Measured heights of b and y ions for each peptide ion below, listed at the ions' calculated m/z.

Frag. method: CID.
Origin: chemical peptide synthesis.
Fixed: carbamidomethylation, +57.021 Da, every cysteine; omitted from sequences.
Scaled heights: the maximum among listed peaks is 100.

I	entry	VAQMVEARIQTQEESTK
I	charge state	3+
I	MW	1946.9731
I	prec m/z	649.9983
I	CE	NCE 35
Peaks
(248.160, 1%) "y2"
(297.142, 1%) "y5++"
(299.171, 15%) "b3"
(335.193, 2%) "y3"
(361.172, 1%) "y6++"
(411.696, 2%) "y7++"
(430.212, 11%) "b4"
(443.234, 7%) "b8++"
(464.235, 2%) "y4"
(475.725, 2%) "y8++"
(499.776, 3%) "b9++"
(529.280, 15%) "b5"
(532.267, 2%) "y9++"
(563.805, 8%) "b10++"
(593.278, 70%) "y5"
(610.318, 17%) "y10++"
(614.329, 4%) "b11++"
(645.836, 1%) "y11++"
(658.323, 3%) "b6"
(710.357, 73%) "y12++"
(721.336, 3%) "y6"
(729.360, 4%) "b7"
(742.880, 1%) "b13++"
(759.892, 72%) "y13++"
(807.401, 1%) "b14++"
(822.384, 11%) "y7"
(825.412, 100%) "y14++"
(885.461, 3%) "b8"
(889.441, 56%) "y15++"
(901.441, 1%) "b16++"
(924.960, 18%) "y16++"
(950.443, 5%) "y8"
(998.545, 1%) "b9"
(1063.527, 3%) "y9"
(1126.604, 1%) "b10"
(1219.628, 1%) "y10"
(1227.651, 1%) "b11"
(1355.710, 1%) "b12"
END

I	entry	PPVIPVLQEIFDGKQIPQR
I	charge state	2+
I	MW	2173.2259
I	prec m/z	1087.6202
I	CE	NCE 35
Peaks
(303.178, 1%) "y2"
(400.230, 22%) "y3"
(407.265, 28%) "b4"
(504.318, 2%) "b5"
(513.314, 6%) "y4"
(601.338, 1%) "y10++"
(603.386, 6%) "b6"
(641.373, 9%) "y5"
(716.471, 6%) "b7"
(729.889, 3%) "y12++"
(767.437, 1%) "b14++"
(769.468, 4%) "y6"
(786.431, 4%) "y13++"
(826.489, 100%) "y7"
(831.467, 2%) "b15++"
(835.965, 1%) "y14++"
(844.529, 5%) "b8"
(884.491, 52%) "y15++"
(936.535, 1%) "b17++"
(941.033, 15%) "y16++"
(941.516, 26%) "y8"
(973.572, 13%) "b9"
(990.568, 8%) "y17++"
(1000.564, 3%) "b18++"
(1039.094, 20%) "y18++"
(1088.585, 1%) "y9"
(1201.669, 18%) "y10"
(1233.724, 4%) "b11"
(1330.711, 18%) "y11"
(1348.751, 49%) "b12"
(1405.773, 1%) "b13"
(1458.770, 19%) "y12"
(1533.868, 7%) "b14"
(1571.854, 15%) "y13"
(1661.926, 4%) "b15"
(1670.922, 4%) "y14"
(1767.975, 84%) "y15"
(1775.010, 20%) "b16"
(1872.063, 1%) "b17"
(1881.059, 4%) "y16"
(1980.128, 1%) "y17"
END

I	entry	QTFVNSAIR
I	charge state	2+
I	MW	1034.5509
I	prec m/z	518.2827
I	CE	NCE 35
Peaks
(175.119, 14%) "y1"
(223.640, 1%) "y4++"
(230.114, 9%) "b2"
(288.203, 15%) "y2"
(330.195, 2%) "y6++"
(359.240, 17%) "y3"
(377.182, 4%) "b3"
(403.730, 16%) "y7++"
(446.272, 37%) "y4"
(454.253, 2%) "y8++"
(476.250, 4%) "b4"
(560.315, 100%) "y5"
(590.293, 2%) "b5"
(659.383, 26%) "y6"
(677.325, 1%) "b6"
(748.362, 1%) "b7"
(806.452, 30%) "y7"
(861.446, 3%) "b8"
(907.500, 3%) "y8"
END

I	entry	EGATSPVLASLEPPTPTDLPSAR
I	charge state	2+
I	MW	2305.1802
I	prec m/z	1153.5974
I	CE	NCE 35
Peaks
(333.188, 1%) "y3"
(359.156, 1%) "b4"
(430.241, 21%) "y4"
(446.188, 1%) "b5"
(543.241, 100%) "b6"
(543.325, 100%) "y5"
(576.306, 2%) "y11++"
(642.309, 4%) "b7"
(658.352, 7%) "y6"
(697.370, 4%) "y13++"
(740.886, 1%) "y14++"
(755.393, 7%) "b8"
(759.400, 1%) "y7"
(776.404, 1%) "y15++"
(826.430, 15%) "b9"
(832.946, 1%) "y16++"
(856.452, 50%) "y8"
(882.481, 1%) "y17++"
(913.463, 21%) "b10"
(931.007, 12%) "y18++"
(957.500, 20%) "y9"
(974.523, 2%) "y19++"
(1025.047, 2%) "y20++"
(1026.547, 14%) "b11"
(1054.553, 25%) "y10"
(1060.565, 2%) "y21++"
(1151.605, 1%) "y11"
(1155.589, 2%) "b12"
(1252.642, 5%) "b13"
(1280.648, 88%) "y12"
(1349.695, 1%) "b14"
(1393.732, 30%) "y13"
(1450.742, 18%) "b15"
(1480.764, 69%) "y14"
(1547.795, 1%) "b16"
(1551.801, 37%) "y15"
(1648.843, 2%) "b17"
(1664.885, 18%) "y16"
(1763.870, 10%) "b18"
(1763.954, 10%) "y17"
(1861.007, 11%) "y18"
(1876.954, 15%) "b19"
(1948.039, 1%) "y19"
(1974.007, 1%) "b20"
END

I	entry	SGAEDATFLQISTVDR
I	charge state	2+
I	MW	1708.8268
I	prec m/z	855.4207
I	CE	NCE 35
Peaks
(290.146, 8%) "y2"
(345.140, 3%) "b4"
(389.214, 10%) "y3"
(460.167, 6%) "b5"
(490.262, 42%) "y4"
(531.205, 9%) "b6"
(577.294, 100%) "y5"
(590.322, 1%) "y10++"
(625.841, 1%) "y11++"
(632.252, 16%) "b7"
(683.354, 1%) "y12++"
(690.378, 65%) "y6"
(747.875, 3%) "y13++"
(779.321, 22%) "b8"
(783.394, 4%) "y14++"
(818.437, 76%) "y7"
(892.405, 30%) "b9"
(931.521, 84%) "y8"
(1020.463, 32%) "b10"
(1078.589, 64%) "y9"
(1133.547, 63%) "b11"
(1179.637, 48%) "y10"
(1220.579, 33%) "b12"
(1250.674, 19%) "y11"
(1321.627, 3%) "b13"
(1365.701, 13%) "y12"
(1420.695, 7%) "b14"
(1494.743, 1%) "y13"
(1535.722, 4%) "b15"
(1565.781, 1%) "y14"
END

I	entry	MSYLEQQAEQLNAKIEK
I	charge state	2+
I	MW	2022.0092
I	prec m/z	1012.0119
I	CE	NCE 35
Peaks
(382.143, 1%) "b3"
(389.239, 7%) "y3"
(472.282, 5%) "y8++"
(495.227, 4%) "b4"
(517.334, 17%) "y4"
(572.322, 5%) "y10++"
(588.372, 2%) "y5"
(624.270, 3%) "b5"
(636.351, 3%) "y11++"
(700.381, 2%) "y12++"
(702.414, 9%) "y6"
(752.328, 10%) "b6"
(815.499, 8%) "y7"
(817.896, 13%) "b14++"
(821.444, 5%) "y14++"
(874.438, 28%) "b15++"
(880.387, 19%) "b7"
(902.976, 9%) "y15++"
(938.959, 100%) "b16++"
(943.557, 6%) "y8"
(946.492, 39%) "y16++"
(951.424, 14%) "b8"
(1072.600, 4%) "y9"
(1080.467, 2%) "b9"
(1143.637, 1%) "y10"
(1271.695, 3%) "y11"
(1321.609, 6%) "b11"
(1435.652, 3%) "b12"
(1506.689, 7%) "b13"
(1634.784, 3%) "b14"
(1641.881, 1%) "y14"
(1747.868, 5%) "b15"
(1804.944, 1%) "y15"
(1876.911, 7%) "b16"
END

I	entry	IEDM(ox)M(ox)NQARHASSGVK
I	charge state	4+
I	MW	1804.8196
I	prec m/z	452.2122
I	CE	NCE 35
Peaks
(147.113, 1%) "y1"
(152.105, 1%) "y3++"
(195.621, 1%) "y4++"
(229.126, 1%) "y7+++"
(239.137, 1%) "y5++"
(243.134, 9%) "b2"
(246.181, 1%) "y2"
(274.656, 1%) "y6++"
(281.159, 1%) "y8+++"
(303.203, 1%) "y3"
(343.185, 1%) "y7++"
(347.525, 1%) "y10+++"
(358.161, 1%) "b3"
(385.539, 1%) "y11+++"
(390.235, 1%) "y4"
(420.182, 3%) "b10+++"
(421.236, 1%) "y8++"
(434.551, 2%) "y12+++"
(443.861, 9%) "b11+++"
(456.754, 1%) "y9++"
(472.871, 1%) "b12+++"
(477.267, 2%) "y5"
(483.563, 5%) "y13+++"
(505.196, 1%) "b4"
(520.889, 6%) "b14+++"
(521.905, 100%) "y14+++"
(548.304, 2%) "y6"
(553.912, 1%) "b15+++"
(561.239, 1%) "b9++"
(564.919, 48%) "y15+++"
(577.805, 2%) "y11++"
(629.769, 2%) "b10++"
(651.323, 2%) "y12++"
(652.232, 1%) "b5"
(665.287, 1%) "b11++"
(685.363, 1%) "y7"
(724.840, 1%) "y13++"
(766.275, 1%) "b6"
(780.830, 2%) "b14++"
(782.354, 1%) "y14++"
(894.333, 1%) "b7"
(912.501, 1%) "y9"
(1121.471, 1%) "b9"
END

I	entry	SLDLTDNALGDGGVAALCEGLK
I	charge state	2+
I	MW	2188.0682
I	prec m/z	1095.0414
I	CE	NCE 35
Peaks
(316.150, 1%) "b3"
(317.218, 1%) "y3"
(429.234, 1%) "b4"
(446.261, 4%) "y4"
(530.282, 2%) "b5"
(606.292, 23%) "y5"
(623.808, 2%) "y13++"
(645.309, 3%) "b6"
(680.350, 1%) "y14++"
(715.869, 2%) "y15++"
(719.376, 31%) "y6"
(759.352, 2%) "b7"
(790.413, 31%) "y7"
(830.389, 15%) "b8"
(830.404, 15%) "y17++"
(861.450, 58%) "y8"
(880.928, 6%) "y18++"
(937.470, 11%) "y19++"
(943.473, 17%) "b9"
(960.518, 7%) "y9"
(994.983, 10%) "y20++"
(1000.495, 6%) "b10"
(1017.540, 12%) "y10"
(1051.525, 20%) "y21++"
(1074.561, 44%) "y11"
(1115.521, 9%) "b11"
(1172.543, 6%) "b12"
(1189.588, 18%) "y12"
(1229.564, 3%) "b13"
(1246.610, 100%) "y13"
(1328.633, 17%) "b14"
(1359.694, 41%) "y14"
(1399.670, 11%) "b15"
(1430.731, 12%) "y15"
(1470.707, 11%) "b16"
(1544.774, 11%) "y16"
(1583.791, 13%) "b17"
(1659.801, 11%) "y17"
(1743.822, 4%) "b18"
(1760.848, 6%) "y18"
(1872.864, 5%) "b19"
(1873.932, 1%) "y19"
(1929.886, 1%) "b20"
(1988.959, 1%) "y20"
END

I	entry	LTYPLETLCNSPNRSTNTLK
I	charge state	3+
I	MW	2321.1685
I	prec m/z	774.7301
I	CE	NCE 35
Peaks
(238.147, 1%) "y4++"
(260.197, 1%) "y2"
(332.187, 1%) "y6++"
(361.245, 2%) "y3"
(378.202, 1%) "b3"
(410.238, 1%) "y7++"
(467.259, 1%) "y8++"
(475.255, 1%) "b4"
(475.287, 1%) "y4"
(559.302, 1%) "y10++"
(588.339, 1%) "b5"
(616.323, 1%) "y11++"
(663.367, 1%) "y6"
(696.338, 2%) "y12++"
(717.382, 1%) "b6"
(752.880, 5%) "y13++"
(803.404, 5%) "y14++"
(818.429, 1%) "b7"
(819.468, 1%) "y7"
(830.412, 1%) "b14++"
(867.926, 4%) "y15++"
(924.451, 5%) "b16++"
(924.468, 5%) "y16++"
(931.513, 1%) "b8"
(933.511, 1%) "y8"
(972.994, 100%) "y17++"
(981.473, 1%) "b17++"
(1030.564, 1%) "y9"
(1031.997, 1%) "b18++"
(1054.526, 31%) "y18++"
(1088.539, 1%) "b19++"
(1091.544, 1%) "b9"
(1117.596, 1%) "y10"
(1205.587, 1%) "b10"
(1231.639, 1%) "y11"
(1292.619, 1%) "b11"
(1389.672, 1%) "b12"
(1391.670, 1%) "y12"
END

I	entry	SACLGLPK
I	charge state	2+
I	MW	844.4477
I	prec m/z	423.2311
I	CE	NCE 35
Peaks
(147.113, 3%) "y1"
(159.076, 20%) "b2"
(244.166, 53%) "y2"
(319.107, 14%) "b3"
(344.197, 76%) "y6++"
(357.250, 9%) "y3"
(379.715, 8%) "y7++"
(414.271, 53%) "y4"
(432.191, 5%) "b4"
(489.213, 6%) "b5"
(527.355, 35%) "y5"
(602.297, 36%) "b6"
(687.386, 100%) "y6"
(699.349, 3%) "b7"
(758.423, 1%) "y7"
END

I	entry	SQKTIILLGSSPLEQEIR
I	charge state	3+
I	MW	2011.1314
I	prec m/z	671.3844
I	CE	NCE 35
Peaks
(209.126, 1%) "y3++"
(216.098, 1%) "b2"
(223.124, 1%) "b4++"
(273.156, 1%) "y4++"
(288.203, 4%) "y2"
(336.208, 1%) "b6++"
(337.677, 1%) "y5++"
(344.193, 2%) "b3"
(392.750, 5%) "b7++"
(394.219, 2%) "y6++"
(417.246, 4%) "y3"
(442.745, 44%) "y7++"
(445.241, 1%) "b4"
(449.292, 9%) "b8++"
(477.803, 9%) "b9++"
(486.261, 11%) "y8++"
(521.319, 8%) "b10++"
(529.777, 7%) "y9++"
(545.304, 10%) "y4"
(558.288, 16%) "y10++"
(558.325, 16%) "b5"
(564.835, 22%) "b11++"
(613.361, 5%) "b12++"
(614.830, 9%) "y11++"
(671.372, 1%) "y12++"
(671.409, 1%) "b6"
(674.347, 2%) "y5"
(727.914, 6%) "y13++"
(734.424, 7%) "b14++"
(784.456, 19%) "y14++"
(784.493, 19%) "b7"
(787.431, 10%) "y6"
(798.454, 6%) "b15++"
(834.980, 1%) "y15++"
(862.975, 9%) "b16++"
(884.484, 100%) "y7"
(897.577, 16%) "b8"
(899.028, 7%) "y16++"
(919.517, 16%) "b17++"
(954.598, 7%) "b9"
(971.516, 12%) "y8"
(1041.630, 5%) "b10"
(1058.548, 5%) "y9"
(1115.569, 12%) "y10"
(1128.662, 13%) "b11"
(1225.715, 1%) "b12"
(1228.653, 1%) "y11"
(1338.799, 1%) "b13"
(1454.821, 1%) "y13"
(1467.842, 1%) "b14"
END

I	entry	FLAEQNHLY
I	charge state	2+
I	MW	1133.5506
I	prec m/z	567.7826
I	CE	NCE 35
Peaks
(182.081, 9%) "y1"
(261.160, 29%) "b2"
(295.165, 3%) "y2"
(332.197, 7%) "b3"
(432.224, 4%) "y3"
(437.706, 6%) "y7++"
(461.239, 8%) "b4"
(477.246, 30%) "b8++"
(494.248, 4%) "y8++"
(546.267, 10%) "y4"
(589.298, 3%) "b5"
(674.326, 12%) "y5"
(703.341, 1%) "b6"
(803.368, 19%) "y6"
(840.400, 7%) "b7"
(874.405, 100%) "y7"
(953.484, 7%) "b8"
(987.489, 3%) "y8"
END

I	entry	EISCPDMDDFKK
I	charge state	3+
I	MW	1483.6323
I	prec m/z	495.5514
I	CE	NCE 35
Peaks
(147.113, 1%) "y1"
(211.642, 1%) "y3++"
(243.134, 1%) "b2"
(269.155, 1%) "y4++"
(275.208, 1%) "y2"
(326.669, 2%) "y5++"
(330.166, 1%) "b3"
(392.189, 4%) "y6++"
(422.276, 5%) "y3"
(449.702, 4%) "y7++"
(498.229, 28%) "y8++"
(537.303, 3%) "y4"
(578.244, 49%) "y9++"
(587.249, 1%) "b5"
(621.760, 100%) "y10++"
(652.330, 3%) "y5"
(678.302, 2%) "y11++"
(702.276, 1%) "b6"
(783.371, 8%) "y6"
(833.317, 1%) "b7"
(898.398, 6%) "y7"
(995.450, 1%) "y8"
(1063.371, 1%) "b9"
(1210.439, 1%) "b10"
END